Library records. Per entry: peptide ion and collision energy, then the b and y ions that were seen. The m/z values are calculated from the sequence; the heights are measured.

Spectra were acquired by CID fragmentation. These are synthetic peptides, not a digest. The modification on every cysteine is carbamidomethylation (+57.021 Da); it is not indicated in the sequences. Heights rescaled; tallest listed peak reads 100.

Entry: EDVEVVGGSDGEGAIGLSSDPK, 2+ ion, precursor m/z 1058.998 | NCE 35
344.145 3 b3
359.193 2 y3
446.225 4 y4
473.188 5 b4
533.257 25 y5
572.256 18 b5
646.341 4 y6
671.325 20 b6
703.362 64 y7
723.839 1 y16 2+
728.346 9 b7
773.373 4 y17 2+
785.368 5 b8
816.446 28 y8
822.907 4 y18 2+
872.400 6 b9
887.483 14 y9
936.963 5 y20 2+
944.505 31 y10
987.427 12 b10
1044.448 2 b11
1073.547 3 y11
1130.569 23 y12
1173.491 16 b12
1230.512 3 b13
1245.596 20 y13
1301.549 14 b14
1332.628 16 y14
1389.649 29 y15
1414.633 33 b15
1446.671 100 y16
1471.655 4 b16
1545.739 45 y17
1584.739 21 b17
1644.807 8 y18
1671.771 5 b18
1758.803 2 b19
1873.830 38 b20

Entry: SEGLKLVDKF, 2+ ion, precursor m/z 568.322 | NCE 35
166.086 3 y1
217.082 25 b2
274.103 25 b3
294.181 25 y2
364.221 2 b7 2+
375.231 3 y6 2+
387.187 17 b4
409.208 18 y3
421.735 3 b8 2+
431.773 1 y7 2+
460.284 78 y8 2+
485.782 22 b9 2+
508.277 13 y4
515.282 12 b5
524.805 7 y9 2+
621.361 29 y5
628.366 23 b6
727.435 66 b7
749.456 31 y6
842.462 100 b8
862.540 5 y7
919.561 36 y8
970.557 22 b9

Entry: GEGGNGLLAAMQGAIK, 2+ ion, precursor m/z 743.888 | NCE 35
244.093 14 b3
260.197 8 y2
301.114 2 b4
331.234 2 y3
388.255 8 y4
395.218 2 y8 2+
415.157 3 b5
451.760 2 y9 2+
472.179 4 b6
508.302 2 y10 2+
516.314 10 y5
536.813 2 y11 2+
585.263 14 b7
593.834 4 y12 2+
622.345 12 y13 2+
647.354 19 y6
650.856 11 y14 2+
698.347 15 b8
715.377 100 y15 2+
718.392 30 y7
769.384 4 b9
789.429 34 y8
840.421 8 b10
902.513 42 y9
971.461 8 b11
1015.597 7 y10
1072.618 9 y11
1099.520 5 b12
1186.661 2 y12
1227.579 3 b14
1243.683 5 y13
1340.663 9 b15

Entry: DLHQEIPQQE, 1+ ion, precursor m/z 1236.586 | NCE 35
366.177 2 b3
494.236 6 b4
501.230 7 y4
614.314 4 y5
623.278 33 b5
736.362 100 b6
833.415 1 b7
871.416 2 y7
961.474 5 b8
1008.474 9 y8
1089.532 19 b9
1121.559 5 y9

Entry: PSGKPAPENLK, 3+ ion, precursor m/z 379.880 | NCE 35
130.602 4 y2 2+
147.113 4 y1
185.092 5 b2
185.608 6 b4 2+
234.134 2 b5 2+
242.114 2 b3
260.197 2 y2
269.653 24 b6 2+
300.671 28 y5 2+
318.179 2 b7 2+
370.208 12 b4
374.240 10 y3
384.716 4 y7 2+
439.722 9 b9 2+
448.764 4 y8 2+
467.261 2 b5
477.274 11 y9 2+
496.264 8 b10 2+
503.282 4 y4
520.790 100 y10 2+
538.298 8 b6
600.335 39 y5
671.372 3 y6
768.425 28 y7

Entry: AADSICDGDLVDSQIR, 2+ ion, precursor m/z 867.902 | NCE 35
288.203 3 y2
345.140 3 b4
416.262 3 y3
458.225 10 b5
503.294 25 y4
618.255 76 b6
639.293 17 y11 2+
695.835 7 y12 2+
717.389 25 y6
733.282 9 b7
739.351 10 y13 2+
790.304 7 b8
796.865 11 y14 2+
830.473 18 y7
832.383 3 y15 2+
905.331 10 b9
945.500 22 y8
1002.521 21 y9
1018.415 12 b10
1117.483 100 b11
1232.510 19 b12
1277.579 94 y11
1319.542 3 b13
1390.663 4 y12
1447.601 3 b14
1560.685 9 b15